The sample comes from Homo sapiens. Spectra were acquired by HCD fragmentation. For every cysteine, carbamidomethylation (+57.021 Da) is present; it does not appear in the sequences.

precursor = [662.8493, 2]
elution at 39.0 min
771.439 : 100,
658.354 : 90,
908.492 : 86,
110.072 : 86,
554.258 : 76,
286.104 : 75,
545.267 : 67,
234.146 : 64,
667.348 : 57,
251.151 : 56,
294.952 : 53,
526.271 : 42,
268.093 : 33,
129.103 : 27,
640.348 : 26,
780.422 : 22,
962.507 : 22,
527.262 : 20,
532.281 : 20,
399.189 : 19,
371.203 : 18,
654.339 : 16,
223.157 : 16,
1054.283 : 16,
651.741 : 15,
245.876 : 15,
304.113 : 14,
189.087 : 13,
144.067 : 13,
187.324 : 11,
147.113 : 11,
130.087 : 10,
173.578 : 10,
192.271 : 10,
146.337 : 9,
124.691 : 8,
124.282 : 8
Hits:
* N[Deamidated]TSLHLLSSHSK (99%)
Mass error: +4.4 ppm
Cleavages seen: 8 of 11
Species: Homo sapiens
Assigned peaks:
147.11,y1
234.15,y2
371.20,y3
545.27,y5
658.35,y6
771.44,y7
908.49,y8
304.11,b3
554.26,b5
667.35,b6
780.42,b7
129.10,y1-18
130.09,y1-17
527.26,y5-18
640.35,y6-18
286.10,b3-18
399.19,b4-18
189.09,a2
654.34,precursor-17(2+)
223.16,int LH-28
251.15,int LH
110.07,imm H